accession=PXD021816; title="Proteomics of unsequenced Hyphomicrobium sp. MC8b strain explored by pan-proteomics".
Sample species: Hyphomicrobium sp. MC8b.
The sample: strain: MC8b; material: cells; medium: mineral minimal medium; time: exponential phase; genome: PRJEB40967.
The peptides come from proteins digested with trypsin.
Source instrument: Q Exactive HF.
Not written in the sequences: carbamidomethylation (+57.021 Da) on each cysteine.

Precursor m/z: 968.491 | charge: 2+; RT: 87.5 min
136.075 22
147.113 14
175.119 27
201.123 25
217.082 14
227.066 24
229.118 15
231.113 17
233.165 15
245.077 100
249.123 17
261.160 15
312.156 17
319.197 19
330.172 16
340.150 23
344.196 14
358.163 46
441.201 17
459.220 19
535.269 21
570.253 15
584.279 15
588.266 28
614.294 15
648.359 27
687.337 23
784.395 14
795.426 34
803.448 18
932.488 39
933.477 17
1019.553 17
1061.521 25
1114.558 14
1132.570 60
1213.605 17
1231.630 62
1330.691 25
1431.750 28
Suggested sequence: EDLFTVVAEHFITDTAK
Chance of being right: 0.50
Other contenders: EDLFTVVAEHFLTDTAK (0.50)
Mass alone cannot separate the I and L versions.
Observed mass: 1934.967 Da
Fragment assignments (first sequence): {"y1 +K": 147.113, "y3 +TA": 319.197, "y5 +TD": 535.269, "y6 +I": 648.359, "y7 +F": 795.426, "y8 +H": 932.488, "y9 +E": 1061.521, "y10 +A": 1132.570, "y11 +V": 1231.630, "y12 +V": 1330.691, "y13 +T": 1431.750, "b2 +ED": 245.077, "b3 +L": 358.163, "y2-NH3": 201.123, "y10-H2O": 1114.558, "y11-H2O": 1213.605, "b2-H2O": 227.066, "b3-H2O": 340.150, "b5-H2O": 588.266, "b6-H2O": 687.337, "a2": 217.082, "a3": 330.172, "DL internal": 229.118, "FT-H2O internal": 231.113, "LF-CO internal": 233.165, "FT internal": 249.123, "LF internal": 261.160}